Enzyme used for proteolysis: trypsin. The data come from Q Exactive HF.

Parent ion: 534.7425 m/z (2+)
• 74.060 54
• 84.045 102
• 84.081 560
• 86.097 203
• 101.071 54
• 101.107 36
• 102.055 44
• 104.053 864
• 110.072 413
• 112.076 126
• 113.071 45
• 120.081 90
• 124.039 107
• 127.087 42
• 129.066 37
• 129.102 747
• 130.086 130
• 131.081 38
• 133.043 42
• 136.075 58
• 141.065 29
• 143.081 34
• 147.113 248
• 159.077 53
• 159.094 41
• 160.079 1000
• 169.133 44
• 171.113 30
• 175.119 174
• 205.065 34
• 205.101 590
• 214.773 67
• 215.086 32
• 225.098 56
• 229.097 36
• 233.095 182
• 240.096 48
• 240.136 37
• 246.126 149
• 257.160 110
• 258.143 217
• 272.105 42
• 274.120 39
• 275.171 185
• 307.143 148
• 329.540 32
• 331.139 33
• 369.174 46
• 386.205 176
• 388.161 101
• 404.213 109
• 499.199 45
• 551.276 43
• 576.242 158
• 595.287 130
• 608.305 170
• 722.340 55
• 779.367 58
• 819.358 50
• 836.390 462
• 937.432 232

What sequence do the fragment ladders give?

Since the precursor at m/z 534.7425 has charge 2+, its neutral mass is 1067.470 Da.

y ladder, starting at 19.018 for water plus a proton, read from the C-terminus:
y1 147.113: +128.095 = K
y2 275.171: +128.058 = Q
y3 404.213: +129.042 = E
y4 551.276: +147.063 = F
y5 608.305: +57.029 = G
y6 722.340: +114.035 = N
y7 779.367: +57.027 = G
y8 836.390: +57.023 = G
y9 937.432: +101.042 = T
Gap between the last y ion and the whole peptide (MH+): 131.05 = M

For the matched peptide, MTGGNGFEQK, the calculated mass is 1067.471 Da.

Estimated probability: 0.99
Peak identities:
104.053 imm M
129.102 y1-H2O
205.101 a2
84.081 imm K-NH3
836.390 y8
147.113 y1
937.432 y9
258.143 y2-NH3
275.171 y2
233.095 b2
386.205 y3-H2O
608.305 y5
130.086 y1-NH3
257.160 y2-H2O
404.213 y3
84.045 imm E-H2O
120.081 imm F
779.367 y7
722.340 y6
101.071 imm Q
74.060 imm T
159.077 TG internal
819.358 y8-NH3
102.055 imm E
551.276 y4
272.105 b3-H2O
131.081 TG-CO internal
101.107 imm K
215.086 b2-H2O
141.065 TG-H2O internal